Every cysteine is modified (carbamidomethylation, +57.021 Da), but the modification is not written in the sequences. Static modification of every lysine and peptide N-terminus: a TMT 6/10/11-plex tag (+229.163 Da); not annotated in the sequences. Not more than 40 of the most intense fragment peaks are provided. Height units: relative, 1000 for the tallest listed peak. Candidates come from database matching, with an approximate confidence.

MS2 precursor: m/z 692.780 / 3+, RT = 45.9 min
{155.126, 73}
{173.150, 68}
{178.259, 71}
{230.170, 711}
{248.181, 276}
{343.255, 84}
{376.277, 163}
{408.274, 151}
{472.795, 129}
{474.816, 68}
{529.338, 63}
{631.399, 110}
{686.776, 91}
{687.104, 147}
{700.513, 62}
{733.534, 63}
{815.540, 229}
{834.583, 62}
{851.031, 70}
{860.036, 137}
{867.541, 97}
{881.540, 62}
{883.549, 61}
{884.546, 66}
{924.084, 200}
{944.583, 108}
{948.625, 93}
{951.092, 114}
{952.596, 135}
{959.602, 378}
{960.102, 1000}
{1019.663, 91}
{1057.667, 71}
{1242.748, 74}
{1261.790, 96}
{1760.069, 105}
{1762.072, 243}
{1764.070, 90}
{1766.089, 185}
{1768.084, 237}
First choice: LKDELANTKK, almost certain, 99%
Mods: only the fixed ones | Formula: C82[13C]16H170N18[15N]4O25 | Calculated mass: 2075.3126 Da | Explained intensity: 45% | Cleavages seen: 9 of 9
Marked peaks: intact tag at 230.17; b1 at 343.26; y1 at 376.28; b3(2+) at 408.27; b4(2+) at 472.80; y4(2+) at 474.82; b5(2+) at 529.34; y7(2+) at 631.40; precursor-H2O(3+) at 686.78; precursor-NH3(3+) at 687.10; b2 at 700.51; y2 at 733.53; b3 at 815.54; y3 at 834.58; b9(2+) at 851.03; y9(2+) at 867.54; b4 at 944.58; y4 at 948.63; y5 at 1019.66; b5 at 1057.67; b7 at 1242.75; y7 at 1261.79

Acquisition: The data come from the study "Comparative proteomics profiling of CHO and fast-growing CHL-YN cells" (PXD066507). Derived from Cricetulus griseus. Sample conditions: tmt channels: CHO-K1-IgG cells, CHL-YN-IgG cells, lung tissue (triplicates); fraction: 24. Digested with trypsin. Measured on Orbitrap Fusion Lumos (HCD).